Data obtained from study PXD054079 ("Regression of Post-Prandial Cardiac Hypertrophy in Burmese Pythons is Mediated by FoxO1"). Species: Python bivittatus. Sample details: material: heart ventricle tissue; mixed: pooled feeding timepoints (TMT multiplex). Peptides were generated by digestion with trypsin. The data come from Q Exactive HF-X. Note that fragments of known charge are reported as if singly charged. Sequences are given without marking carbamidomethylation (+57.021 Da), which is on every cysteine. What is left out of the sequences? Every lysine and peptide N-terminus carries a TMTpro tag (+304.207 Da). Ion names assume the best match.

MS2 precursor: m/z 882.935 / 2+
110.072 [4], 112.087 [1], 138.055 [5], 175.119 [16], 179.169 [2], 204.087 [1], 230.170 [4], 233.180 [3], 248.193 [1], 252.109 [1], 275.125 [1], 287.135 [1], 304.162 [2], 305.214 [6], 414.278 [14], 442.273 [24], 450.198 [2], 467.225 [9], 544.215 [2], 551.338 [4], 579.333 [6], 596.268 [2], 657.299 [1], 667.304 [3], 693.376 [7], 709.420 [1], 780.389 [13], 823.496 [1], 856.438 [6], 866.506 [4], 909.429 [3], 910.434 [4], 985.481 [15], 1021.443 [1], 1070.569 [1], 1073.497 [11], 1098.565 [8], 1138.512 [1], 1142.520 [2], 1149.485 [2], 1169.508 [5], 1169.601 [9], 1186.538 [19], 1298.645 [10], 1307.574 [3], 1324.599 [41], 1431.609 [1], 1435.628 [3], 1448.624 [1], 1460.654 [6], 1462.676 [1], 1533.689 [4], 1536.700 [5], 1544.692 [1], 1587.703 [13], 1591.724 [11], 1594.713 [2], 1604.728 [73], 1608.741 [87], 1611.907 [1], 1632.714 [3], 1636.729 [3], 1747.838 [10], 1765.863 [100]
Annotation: 175.119 y1 +R | 304.162 y2 +E | 467.225 y3 +Y | 596.268 y4 +E | 667.304 y5 +A | 780.389 y6 +L | 909.429 y7 +E | 1186.538 y9 +NY | 442.273 b1 +H | 579.333 b2 +H | 693.376 b3 +N | 856.438 b4 +Y | 985.481 b5 +E | 1098.565 b6 +L | 1169.601 b7 +A | 1298.645 b8 +E | 287.135 y2-NH3 | 450.198 y3-NH3 | 1169.508 y9-NH3 | 414.278 a1 | 551.338 a2 | 1070.569 a6 | 544.215 HNYE internal | 110.072 Imm-H | 112.087 Imm-R-NH3 | 305.214 cleaved tag
Best hit: HHNYELAEYER, 99%
Formula: C72[13C]7H114N20[15N]2O24
Calculated mass: 1763.8552 Da
Matched intensity: 32%
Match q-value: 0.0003
Protein match: NADH dehydrogenase [ubiquinone] 1 subunit C1, mitochondrial (NDUFC1, A0A9F5IYL6)
Location: 59-69
Protein's organism: Python bivittatus